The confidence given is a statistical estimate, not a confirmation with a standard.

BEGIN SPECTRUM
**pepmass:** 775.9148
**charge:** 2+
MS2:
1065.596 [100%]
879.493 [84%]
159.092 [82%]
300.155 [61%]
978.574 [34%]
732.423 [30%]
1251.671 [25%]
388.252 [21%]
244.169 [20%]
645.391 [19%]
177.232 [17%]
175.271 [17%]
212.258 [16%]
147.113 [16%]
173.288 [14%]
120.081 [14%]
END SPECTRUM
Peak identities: 147.113 y1 | 388.252 y3 | 645.391 y6 | 732.423 y7 | 879.493 y8 | 1065.596 y10 | 1251.671 y11 | 300.155 b3 | 120.081 imm(F) | 159.092 imm(W)
Likeliest peptide: GELWSVFSGSILQK
Probability correct: 0.99
Modifications: none | Molecular formula: C72H111N17O21 | Precursor mass error: +0.6 ppm | Share of listed intensity explained: 79% | Neutral mass: 1549.815 Da | Order not fixed by the main ion series: G1-L3, S5-V6, G9-I11, L12-Q13

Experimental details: Species in the dataset: Spodoptera frugiperda and Trichoplusia ni. Enzyme: trypsin. The software merged each recognised isotope cluster into one peak at charge 1.